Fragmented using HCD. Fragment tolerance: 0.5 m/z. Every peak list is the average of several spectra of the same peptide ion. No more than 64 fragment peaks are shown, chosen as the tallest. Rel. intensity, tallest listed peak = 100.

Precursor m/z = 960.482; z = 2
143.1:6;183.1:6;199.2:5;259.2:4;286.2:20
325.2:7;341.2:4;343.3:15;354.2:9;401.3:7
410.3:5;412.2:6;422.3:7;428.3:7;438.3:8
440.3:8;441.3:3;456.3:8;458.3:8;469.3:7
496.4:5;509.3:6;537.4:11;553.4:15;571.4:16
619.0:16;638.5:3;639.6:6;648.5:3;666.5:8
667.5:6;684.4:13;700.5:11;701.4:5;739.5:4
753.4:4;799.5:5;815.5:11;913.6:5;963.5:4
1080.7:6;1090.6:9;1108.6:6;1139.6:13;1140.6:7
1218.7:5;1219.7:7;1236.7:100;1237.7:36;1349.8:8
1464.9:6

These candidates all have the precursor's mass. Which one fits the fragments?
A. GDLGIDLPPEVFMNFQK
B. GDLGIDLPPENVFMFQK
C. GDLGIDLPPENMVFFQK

B

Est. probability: 0.99
Marked peaks: 1236.7 = y10; 1237.7 = y10 isotope; 286.2 = b3; 571.4 = b6; 619.0 = y10++; 343.3 = b4; 553.4 = y4 or b6-H2O; 1139.6 = y9; 684.4 = b7; 700.5 = y5; 438.3 = b5-H2O; 456.3 = b5; 666.5 = b7-H2O; 422.3 = y3; 1140.6 = y9 isotope; 428.3 = a5; 1219.7 = y10-NH3; 325.2 = b4-H2O; 1464.9 = y12; 913.6 = y7; 701.4 = y5 isotope; 799.5 = y6; 1218.7 = y10-H2O; 753.4 = a8